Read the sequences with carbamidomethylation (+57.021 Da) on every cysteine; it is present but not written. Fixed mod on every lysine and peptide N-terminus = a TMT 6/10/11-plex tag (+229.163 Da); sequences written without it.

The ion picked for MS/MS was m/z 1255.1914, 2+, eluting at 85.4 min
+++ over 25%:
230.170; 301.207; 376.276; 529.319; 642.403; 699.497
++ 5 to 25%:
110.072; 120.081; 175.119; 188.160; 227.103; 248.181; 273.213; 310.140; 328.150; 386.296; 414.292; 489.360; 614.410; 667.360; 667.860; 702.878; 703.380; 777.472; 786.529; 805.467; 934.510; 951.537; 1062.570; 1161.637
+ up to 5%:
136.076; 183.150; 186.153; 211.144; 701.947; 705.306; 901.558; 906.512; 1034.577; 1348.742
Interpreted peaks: y1 +K at 376.276; y2 +L at 489.360; y4 +PL at 699.497; y5 +S at 786.529; y6 +D at 901.558; y11 at 1348.742; b1 +A at 301.207; b2 +I at 414.292; b3 +D at 529.319; b4 +I at 642.403; b5 +Y at 805.467; b6 +E at 934.510; b7 +Q at 1062.570; b8 +V at 1161.637; a1 at 273.213; a2 at 386.296; a4 at 614.410; a5 at 777.472; a6 at 906.512; a7 at 1034.577; int. PL-CO at 183.150; int. PL at 211.144; imm. Y at 136.076; tag ion at 230.170
Interpretation: AIDIYEQVGTSAMDSPLLK
Est. probability: 99%
Competing matches: nothing close
Formula: C106[13C]8H187N23[15N]2O35S; Mass error: +5.2 ppm; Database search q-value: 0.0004; Taxon: Mus musculus

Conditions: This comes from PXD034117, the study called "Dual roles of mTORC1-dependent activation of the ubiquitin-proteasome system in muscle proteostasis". Taxonomy: Mus musculus. Conditions of this sample: material: skeletal muscle. Protease for the digest: trypsin. Run on Q Exactive HF.